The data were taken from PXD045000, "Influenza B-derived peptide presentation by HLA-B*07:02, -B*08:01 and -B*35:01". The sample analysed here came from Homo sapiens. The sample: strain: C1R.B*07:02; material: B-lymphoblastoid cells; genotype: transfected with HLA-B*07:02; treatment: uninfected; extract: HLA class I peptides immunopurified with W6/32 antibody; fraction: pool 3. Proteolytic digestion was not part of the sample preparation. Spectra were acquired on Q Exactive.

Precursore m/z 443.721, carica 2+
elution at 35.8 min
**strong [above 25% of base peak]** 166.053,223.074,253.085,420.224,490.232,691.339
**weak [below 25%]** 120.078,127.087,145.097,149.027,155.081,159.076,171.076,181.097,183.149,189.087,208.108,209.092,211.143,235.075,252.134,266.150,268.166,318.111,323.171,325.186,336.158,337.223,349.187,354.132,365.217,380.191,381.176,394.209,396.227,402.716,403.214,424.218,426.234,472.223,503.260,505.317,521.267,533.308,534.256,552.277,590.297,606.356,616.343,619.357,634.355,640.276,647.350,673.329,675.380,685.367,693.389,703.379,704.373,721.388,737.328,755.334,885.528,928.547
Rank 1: LPGPPATSM(ox)
Estimated confidence: secure, 99%
Modified residues: oxidation on M9 | Share of listed intensity explained: 45% | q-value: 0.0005 | Protein match: Protein SON (SON, P18583) | Residues: 383-391 | Species: Homo sapiens | Precursor neutral mass: 885.427 Da | Order taken from the database: L1-P2, P5-A6
Matched peaks:
y1 +M(ox): 166.05
y2 +S: 253.09
y3 +T: 354.13
b2 +LP: 211.14
b3 +G: 268.17
b4 +P: 365.22
b6 +PA: 533.31
b7 +T: 634.36
b8 +S: 721.39
y2-CH4SO: 189.09
y2-H2O: 235.08
y8-H2O: 755.33
b7-H2O: 616.34
b8-H2O: 703.38
a2: 183.15
a4: 337.22
a6: 505.32
a7: 606.36
a8: 693.39
internal PGP: 252.13
internal PPA: 266.15
internal GPPA: 323.17
internal PGPP: 349.19
internal PGPPA: 420.22
internal PGPPAT: 521.27